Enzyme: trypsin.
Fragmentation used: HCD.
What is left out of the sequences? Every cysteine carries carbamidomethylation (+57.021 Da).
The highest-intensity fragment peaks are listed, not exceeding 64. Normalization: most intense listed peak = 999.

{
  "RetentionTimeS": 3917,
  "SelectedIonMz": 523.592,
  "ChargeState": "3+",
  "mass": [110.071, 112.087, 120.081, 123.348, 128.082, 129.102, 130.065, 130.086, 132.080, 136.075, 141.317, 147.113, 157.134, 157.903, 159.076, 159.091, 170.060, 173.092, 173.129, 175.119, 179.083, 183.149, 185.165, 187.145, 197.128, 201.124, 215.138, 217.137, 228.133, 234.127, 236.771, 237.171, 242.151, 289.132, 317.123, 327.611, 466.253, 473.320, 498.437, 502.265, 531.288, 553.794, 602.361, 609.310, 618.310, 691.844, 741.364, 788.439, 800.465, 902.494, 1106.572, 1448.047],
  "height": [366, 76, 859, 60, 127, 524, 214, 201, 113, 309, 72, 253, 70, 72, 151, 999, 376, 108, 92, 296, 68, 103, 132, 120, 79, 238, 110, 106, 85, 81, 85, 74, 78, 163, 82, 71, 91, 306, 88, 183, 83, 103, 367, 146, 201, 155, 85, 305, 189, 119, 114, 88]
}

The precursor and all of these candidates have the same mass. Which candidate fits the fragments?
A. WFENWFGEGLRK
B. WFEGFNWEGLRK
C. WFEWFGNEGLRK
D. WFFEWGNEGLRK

(B)
The b and y ions that match come to 7 for A, 9 for B, 7 for C and 5 for D.

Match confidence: 0.99
Marked peaks: imm R-NH3 = 112.087 | imm F = 120.081 | y1-H2O = 129.102 | y1-NH3 = 130.086 | y1 = 147.113 | imm W = 159.091 | y4 = 473.320 | y9++ = 553.794 | y5 = 602.361 | y10-H2O++ = 609.310 | y10++ = 618.310 | y11++ = 691.844 | y6 = 788.439 | y7 = 902.494 | y9 = 1106.572